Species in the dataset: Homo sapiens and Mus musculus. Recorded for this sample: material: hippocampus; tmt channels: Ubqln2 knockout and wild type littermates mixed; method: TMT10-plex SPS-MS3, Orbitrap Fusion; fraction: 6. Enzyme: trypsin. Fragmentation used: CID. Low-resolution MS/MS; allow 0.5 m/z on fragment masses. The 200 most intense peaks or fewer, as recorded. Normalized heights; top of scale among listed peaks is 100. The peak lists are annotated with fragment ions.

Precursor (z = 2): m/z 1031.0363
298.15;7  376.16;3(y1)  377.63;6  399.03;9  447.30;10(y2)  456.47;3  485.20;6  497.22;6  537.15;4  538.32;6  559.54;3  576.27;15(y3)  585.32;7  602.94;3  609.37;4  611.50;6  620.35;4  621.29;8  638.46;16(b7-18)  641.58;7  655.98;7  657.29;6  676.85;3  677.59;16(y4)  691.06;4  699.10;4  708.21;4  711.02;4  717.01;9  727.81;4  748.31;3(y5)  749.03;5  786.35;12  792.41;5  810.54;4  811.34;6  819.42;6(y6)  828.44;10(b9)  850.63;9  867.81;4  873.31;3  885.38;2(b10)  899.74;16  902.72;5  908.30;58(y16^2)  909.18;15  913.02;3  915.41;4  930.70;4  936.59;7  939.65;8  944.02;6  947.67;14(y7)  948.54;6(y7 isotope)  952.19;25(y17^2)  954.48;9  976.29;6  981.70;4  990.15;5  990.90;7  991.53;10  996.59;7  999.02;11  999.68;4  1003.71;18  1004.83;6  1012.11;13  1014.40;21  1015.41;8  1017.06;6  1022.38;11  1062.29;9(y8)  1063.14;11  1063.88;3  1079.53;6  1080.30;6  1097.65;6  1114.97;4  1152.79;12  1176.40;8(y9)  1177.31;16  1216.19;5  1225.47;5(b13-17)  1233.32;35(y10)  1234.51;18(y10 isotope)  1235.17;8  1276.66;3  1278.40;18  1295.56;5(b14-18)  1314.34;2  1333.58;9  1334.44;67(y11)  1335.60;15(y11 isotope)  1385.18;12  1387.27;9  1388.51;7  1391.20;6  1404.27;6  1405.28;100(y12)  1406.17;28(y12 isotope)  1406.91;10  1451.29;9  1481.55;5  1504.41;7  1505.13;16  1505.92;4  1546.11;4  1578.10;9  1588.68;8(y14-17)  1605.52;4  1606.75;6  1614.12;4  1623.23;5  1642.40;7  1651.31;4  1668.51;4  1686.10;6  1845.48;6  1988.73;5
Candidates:
* TGSPLTVATGNDQAATEAK(tmt)	0.99
Molecular formula: C83[13C]4H146N23[15N]O33
Intensity explained: 42%
Backbone bonds with an ion: 14 of 18
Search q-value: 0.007
Protein: SH3-containing GRB2-like protein 3-interacting protein 1 (Sgip1, Q8VD37)
Protein positions: 263-281
Order not fixed by the main ion series: T1-G2, P4-V7